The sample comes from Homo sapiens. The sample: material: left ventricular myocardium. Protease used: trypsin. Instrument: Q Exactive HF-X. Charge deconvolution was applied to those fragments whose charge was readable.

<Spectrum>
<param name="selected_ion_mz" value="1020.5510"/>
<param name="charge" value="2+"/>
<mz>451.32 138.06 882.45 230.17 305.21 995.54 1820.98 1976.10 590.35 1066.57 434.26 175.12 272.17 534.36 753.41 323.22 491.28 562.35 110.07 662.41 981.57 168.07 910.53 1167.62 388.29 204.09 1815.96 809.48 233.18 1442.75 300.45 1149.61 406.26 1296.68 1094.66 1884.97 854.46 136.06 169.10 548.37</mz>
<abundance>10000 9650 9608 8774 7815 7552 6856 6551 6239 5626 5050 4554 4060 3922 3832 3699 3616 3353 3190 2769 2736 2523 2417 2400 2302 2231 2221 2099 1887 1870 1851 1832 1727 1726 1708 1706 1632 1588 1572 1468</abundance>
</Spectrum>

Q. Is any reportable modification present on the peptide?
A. Yes, record a TMTpro tag on the N-terminus, oxidation on M11 and a TMTpro tag on K12.

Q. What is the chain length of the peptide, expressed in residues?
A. A total of 12 residues.

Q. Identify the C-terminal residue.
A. That is lysine (K).

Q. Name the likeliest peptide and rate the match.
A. [+304.2071]-EGVYELATFQM[+15.9949]K[+304.2071]
Chance of being right: 99%
Other candidates: -

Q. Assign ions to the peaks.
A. intact tag at 305.21 | a1 at 406.26 | b1 at 434.26 | y1 at 451.32 | b2 at 491.28 | y2-CH4SO at 534.36 | a3 at 562.35 | b3 at 590.35 | y3-CH4SO at 662.41 | b4 at 753.41 | y4-CH4SO at 809.48 | a5 at 854.46 | b5 at 882.45 | y5-CH4SO at 910.53 | y6-CH4SO at 981.57 | b6 at 995.54 | b7 at 1066.57 | y7-CH4SO at 1094.66 | b8-H2O at 1149.61 | b8 at 1167.62 | b9-H2O at 1296.68 | b10 at 1442.75

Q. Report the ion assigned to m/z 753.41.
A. The peak at m/z 753.41 belongs to b4, i.e. the first 4 residues (EGVY), charge 1+.

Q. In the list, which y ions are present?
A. y1.

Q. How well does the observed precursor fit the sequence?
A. The calculated m/z comes out at 1020.5520, for an error of -1.0 ppm.

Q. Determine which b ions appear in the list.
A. b1, b2, b3, b4, b5, b6, b7, b8 and b10.